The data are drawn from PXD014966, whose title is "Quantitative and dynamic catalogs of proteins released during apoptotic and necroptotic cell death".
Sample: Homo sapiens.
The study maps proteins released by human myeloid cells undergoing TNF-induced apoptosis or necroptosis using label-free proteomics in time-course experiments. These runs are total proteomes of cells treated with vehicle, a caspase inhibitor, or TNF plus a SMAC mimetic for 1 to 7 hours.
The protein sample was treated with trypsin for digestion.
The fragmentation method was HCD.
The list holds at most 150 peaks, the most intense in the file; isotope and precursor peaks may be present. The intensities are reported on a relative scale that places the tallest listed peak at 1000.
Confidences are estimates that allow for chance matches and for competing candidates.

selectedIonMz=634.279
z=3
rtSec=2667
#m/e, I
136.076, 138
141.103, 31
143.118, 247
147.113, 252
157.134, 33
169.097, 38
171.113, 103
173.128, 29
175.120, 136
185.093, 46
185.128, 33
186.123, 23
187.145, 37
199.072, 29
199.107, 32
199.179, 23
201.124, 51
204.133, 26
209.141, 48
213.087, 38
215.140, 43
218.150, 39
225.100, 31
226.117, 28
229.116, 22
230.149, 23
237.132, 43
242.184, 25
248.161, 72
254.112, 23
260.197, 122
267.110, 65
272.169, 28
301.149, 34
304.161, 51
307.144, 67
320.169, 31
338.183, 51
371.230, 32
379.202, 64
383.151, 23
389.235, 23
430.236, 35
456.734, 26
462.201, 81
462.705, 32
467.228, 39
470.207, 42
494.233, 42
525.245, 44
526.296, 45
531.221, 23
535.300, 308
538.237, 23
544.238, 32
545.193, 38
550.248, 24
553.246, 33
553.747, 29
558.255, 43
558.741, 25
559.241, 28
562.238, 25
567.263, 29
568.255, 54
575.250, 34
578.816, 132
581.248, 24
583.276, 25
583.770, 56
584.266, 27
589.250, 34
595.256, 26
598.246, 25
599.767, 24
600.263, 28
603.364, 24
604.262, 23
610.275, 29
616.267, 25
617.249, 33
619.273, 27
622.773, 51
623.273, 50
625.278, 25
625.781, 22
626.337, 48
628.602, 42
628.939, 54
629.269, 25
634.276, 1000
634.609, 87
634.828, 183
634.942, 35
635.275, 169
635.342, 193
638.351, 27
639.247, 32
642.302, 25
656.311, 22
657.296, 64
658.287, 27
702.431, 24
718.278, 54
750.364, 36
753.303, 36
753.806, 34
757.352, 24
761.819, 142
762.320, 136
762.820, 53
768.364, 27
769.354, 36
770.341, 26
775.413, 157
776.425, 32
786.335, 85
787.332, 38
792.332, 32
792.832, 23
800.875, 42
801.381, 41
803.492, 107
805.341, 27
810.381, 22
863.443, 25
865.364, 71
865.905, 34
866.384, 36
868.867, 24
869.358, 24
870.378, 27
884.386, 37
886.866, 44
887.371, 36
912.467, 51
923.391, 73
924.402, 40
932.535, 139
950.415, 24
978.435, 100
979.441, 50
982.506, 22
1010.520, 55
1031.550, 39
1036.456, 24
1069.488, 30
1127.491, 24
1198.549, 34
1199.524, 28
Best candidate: KGDQC[+57.0215]EFLHEYDMTK - 99%
Modified residues: carbamidomethylation on C5
Theoretical neutral mass: 1899.8131 Da
Cleavages seen: 13 of 14
Source protein: Cleavage and polyadenylation specificity factor subunit 4 (CPSF4, O95639)
Residues: 78-92
Explained peaks:
136.08 imm(Y)
147.11 y1
169.10 b2-NH3
186.12 b2
230.15 y2-H2O
248.16 y2
301.15 b3
379.20 y3
462.20 y7^2
462.71 y7^2 isotope
494.23 y4
558.26 b9^2
583.28 y9-H2O^2
583.77 y9-NH3^2
589.25 b5
622.77 b10^2
623.27 b10^2 isotope
628.60 parent-NH3^3
628.94 parent-NH3^3 isotope
629.27 parent-NH3^3 2nd isotope
634.28 parent^3
634.61 parent^3 isotope
634.94 parent^3 2nd isotope
657.30 y5
718.28 b6
753.30 b12-NH3^2
753.81 b12-NH3^2 isotope
761.82 b12^2
762.32 b12^2 isotope
762.82 b12^2 2nd isotope
786.34 y6
787.33 y6 isotope
792.33 y12-NH3^2
792.83 y12-NH3^2 isotope
865.36 b7
868.87 b14-H2O^2
886.87 y14^2
887.37 y14^2 isotope
923.39 y7
924.40 y7 isotope
978.44 b8
979.44 b8 isotope